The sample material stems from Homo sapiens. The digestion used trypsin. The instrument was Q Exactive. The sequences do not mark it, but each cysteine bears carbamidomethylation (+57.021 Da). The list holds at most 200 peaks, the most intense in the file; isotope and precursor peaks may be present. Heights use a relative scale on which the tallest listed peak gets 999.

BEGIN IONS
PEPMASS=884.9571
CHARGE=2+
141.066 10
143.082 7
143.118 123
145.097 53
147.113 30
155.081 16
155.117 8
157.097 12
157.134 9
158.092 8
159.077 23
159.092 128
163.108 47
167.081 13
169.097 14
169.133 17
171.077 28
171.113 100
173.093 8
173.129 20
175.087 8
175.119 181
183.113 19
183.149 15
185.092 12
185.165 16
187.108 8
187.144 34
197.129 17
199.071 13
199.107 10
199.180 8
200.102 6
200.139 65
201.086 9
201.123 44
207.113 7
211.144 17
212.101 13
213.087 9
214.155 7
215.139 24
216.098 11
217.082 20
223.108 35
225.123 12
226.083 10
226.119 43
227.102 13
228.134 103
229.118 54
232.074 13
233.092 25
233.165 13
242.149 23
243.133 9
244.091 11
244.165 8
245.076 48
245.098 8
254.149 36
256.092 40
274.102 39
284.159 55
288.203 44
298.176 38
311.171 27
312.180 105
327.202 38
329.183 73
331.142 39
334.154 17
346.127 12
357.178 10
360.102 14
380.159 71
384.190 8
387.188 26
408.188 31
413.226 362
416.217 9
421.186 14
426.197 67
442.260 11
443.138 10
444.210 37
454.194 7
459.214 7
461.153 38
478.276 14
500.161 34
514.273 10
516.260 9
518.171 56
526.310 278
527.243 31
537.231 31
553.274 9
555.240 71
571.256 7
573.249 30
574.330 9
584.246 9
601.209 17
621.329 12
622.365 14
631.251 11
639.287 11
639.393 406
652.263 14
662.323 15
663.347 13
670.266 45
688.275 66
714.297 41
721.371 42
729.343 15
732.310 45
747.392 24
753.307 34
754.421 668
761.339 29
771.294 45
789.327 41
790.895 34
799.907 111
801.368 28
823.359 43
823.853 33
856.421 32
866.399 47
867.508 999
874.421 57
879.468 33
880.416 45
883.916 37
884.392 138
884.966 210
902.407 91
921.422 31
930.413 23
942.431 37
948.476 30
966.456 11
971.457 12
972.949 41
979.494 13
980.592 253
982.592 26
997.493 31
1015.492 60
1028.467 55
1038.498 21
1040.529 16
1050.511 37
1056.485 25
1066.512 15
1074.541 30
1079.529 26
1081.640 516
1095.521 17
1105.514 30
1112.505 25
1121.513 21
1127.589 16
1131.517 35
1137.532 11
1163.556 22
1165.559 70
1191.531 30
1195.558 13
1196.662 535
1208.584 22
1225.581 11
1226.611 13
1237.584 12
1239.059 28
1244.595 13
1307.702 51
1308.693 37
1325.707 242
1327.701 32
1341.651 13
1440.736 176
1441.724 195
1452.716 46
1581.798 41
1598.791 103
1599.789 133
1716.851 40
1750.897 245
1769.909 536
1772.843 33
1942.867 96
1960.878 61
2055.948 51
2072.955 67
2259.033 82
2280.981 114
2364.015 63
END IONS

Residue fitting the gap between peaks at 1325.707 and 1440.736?
Delta = 115.029; match: aspartate (D) (residue mass 115.027).

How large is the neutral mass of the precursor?
In daltons, 1767.900, from (m/z − 1.00728) × 2.

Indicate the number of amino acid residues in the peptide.
16 amino acid residues.

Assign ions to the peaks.
867.508 y7, 754.421 y6, 1196.662 y10, 1081.640 y9, 639.393 y5, 413.226 y3, 526.310 y4, 980.592 y8, 1325.707 y11, 175.119 y1, 1440.736 y12, 1599.789 y14 iso1, 143.118 a2, 799.907 y14²⁺, 312.180 y2, 1598.791 y14, 228.134 b3, 171.113 b2, 902.407 b9, 329.183 b4, 555.240 b6-H2O, 426.197 b5-H2O, 688.275 b7, 200.139 a3, 1015.492 b10, 874.421 a9, 229.118 ID internal, 1307.702 y11-H2O, 245.076 DE internal, 670.266 b7-H2O, 201.123 ID-CO internal, 789.327 b8, 256.092 GTD-H2O internal, 274.102 GTD internal, 461.153 TDED internal, 444.210 b5, 790.895 y14-H2O²⁺, 187.144 TI-CO internal, 997.493 b10-H2O, 573.249 b6, 311.171 b4-H2O, 387.188 LGTD internal, 1112.505 b11-H2O, 215.139 TI internal, 159.077 GT internal, 217.082 TD internal, 197.129 TI-H2O internal, 622.365 y5-NH3, 360.102 DED internal, 199.071 TD-H2O internal, 346.127 TDE internal, 1225.581 b12-H2O, 141.066 GT-H2O internal, 416.217 a5, 158.092 y1-NH3

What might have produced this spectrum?
* GLGTDEDTIIDIITHR [0.99]

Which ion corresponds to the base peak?
The annotation at m/z 867.508 is y7, which stands for the last 7 residues (IDIITHR), charge 1+.